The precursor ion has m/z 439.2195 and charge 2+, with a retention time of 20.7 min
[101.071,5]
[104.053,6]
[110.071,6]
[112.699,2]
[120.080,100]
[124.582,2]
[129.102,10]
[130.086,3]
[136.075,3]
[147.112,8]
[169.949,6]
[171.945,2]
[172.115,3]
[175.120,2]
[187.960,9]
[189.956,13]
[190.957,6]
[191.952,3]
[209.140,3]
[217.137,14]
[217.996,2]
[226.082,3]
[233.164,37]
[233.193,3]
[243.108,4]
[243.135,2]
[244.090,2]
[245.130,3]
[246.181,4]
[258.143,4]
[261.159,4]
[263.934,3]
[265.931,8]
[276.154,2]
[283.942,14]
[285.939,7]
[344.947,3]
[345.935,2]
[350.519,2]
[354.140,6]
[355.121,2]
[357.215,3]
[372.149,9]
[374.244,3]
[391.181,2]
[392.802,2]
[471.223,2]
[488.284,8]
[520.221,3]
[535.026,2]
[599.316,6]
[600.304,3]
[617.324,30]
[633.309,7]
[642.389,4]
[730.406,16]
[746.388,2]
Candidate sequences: {"MIIEDEK": "90%"}
Elemental formula: C37H64N8O14S
Calculated mass: 876.4263 Da
Explained intensity: 15%
Bonds covered: 6 of 6
Specificity: one end was not made by the enzyme
Order taken from the database: none
Interpreted peaks:
ion	m/z
a2	217.137
y1-H2O	129.102
y1	147.112
y5	633.309
immonium M	104.053
y2-H2O	258.143
b2	245.130
y4	520.221
y1-NH3	130.086
y6	746.388
y3	391.181
y2	276.154

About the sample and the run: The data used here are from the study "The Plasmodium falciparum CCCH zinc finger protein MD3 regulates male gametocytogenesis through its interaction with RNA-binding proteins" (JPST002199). Conditions of this sample: organism: Plasmodium falciparum. The protease here was trypsin. How were the ions fragmented? By HCD.